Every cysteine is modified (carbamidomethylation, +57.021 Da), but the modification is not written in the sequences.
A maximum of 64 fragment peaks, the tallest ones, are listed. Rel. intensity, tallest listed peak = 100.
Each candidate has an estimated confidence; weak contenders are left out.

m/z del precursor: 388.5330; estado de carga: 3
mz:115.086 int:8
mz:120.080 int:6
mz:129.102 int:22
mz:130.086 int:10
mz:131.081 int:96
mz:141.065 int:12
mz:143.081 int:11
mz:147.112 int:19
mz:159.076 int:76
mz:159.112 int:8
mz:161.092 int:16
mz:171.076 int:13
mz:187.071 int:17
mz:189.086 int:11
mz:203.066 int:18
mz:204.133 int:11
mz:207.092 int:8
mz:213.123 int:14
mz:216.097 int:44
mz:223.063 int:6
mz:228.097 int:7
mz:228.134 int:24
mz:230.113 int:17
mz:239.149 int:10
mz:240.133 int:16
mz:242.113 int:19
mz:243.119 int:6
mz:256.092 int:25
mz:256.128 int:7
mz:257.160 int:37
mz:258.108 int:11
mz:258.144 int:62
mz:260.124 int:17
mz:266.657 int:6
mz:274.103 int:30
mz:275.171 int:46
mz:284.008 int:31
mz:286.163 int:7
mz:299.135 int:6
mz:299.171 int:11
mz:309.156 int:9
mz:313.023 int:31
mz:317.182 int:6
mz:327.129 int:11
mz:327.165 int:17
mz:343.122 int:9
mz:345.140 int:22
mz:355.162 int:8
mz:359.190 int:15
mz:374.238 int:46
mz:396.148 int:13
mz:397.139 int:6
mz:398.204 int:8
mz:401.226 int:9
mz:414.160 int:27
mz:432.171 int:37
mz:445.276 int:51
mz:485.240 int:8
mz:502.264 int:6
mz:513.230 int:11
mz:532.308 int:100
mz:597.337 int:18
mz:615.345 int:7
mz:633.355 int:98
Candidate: SAADSVTSAVQK (confident)
Modifications: none | Formula: C47H82N14O20 | Precursor mass error: -5.0 ppm | Explained intensity: 77% | Bond coverage: 10 of 11 | Source protein: Syntaxin-binding protein 6 (STXBP6, Q8NFX7) | Species: Homo sapiens | Precursor neutral mass: 1162.577 Da
Matched peaks: AA-CO internal = 115.09 | y1-H2O = 129.10 | y1-NH3 = 130.09 | a2 = 131.08 | b2-H2O = 141.07 | AA internal = 143.08 | y1 = 147.11 | b2 = 159.08 | TS-CO internal = 161.09 | TS-H2O internal = 171.08 | AD internal = 187.07 | TS internal = 189.09 | DS internal = 203.07 | VQ internal = 228.13 | b3 = 230.11 | TSA-H2O internal = 242.11 | ADS-H2O internal = 256.09 | y2-H2O = 257.16 | AAD internal = 258.11 | y2-NH3 = 258.14 | TSA internal = 260.12 | y5++ = 266.66 | ADS internal = 274.10 | y2 = 275.17 | AVQ internal = 299.17 | y6++ = 317.18 | b4-H2O = 327.13 | b4 = 345.14 | VTSA internal = 359.19 | y3 = 374.24 | y8-H2O++ = 401.23 | b5-H2O = 414.16 | b5 = 432.17 | y4 = 445.28 | b6-H2O = 513.23 | y5 = 532.31 | y6-H2O = 615.35 | y6 = 633.36

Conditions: Species sampled: Homo sapiens. How were the ions fragmented? By HCD.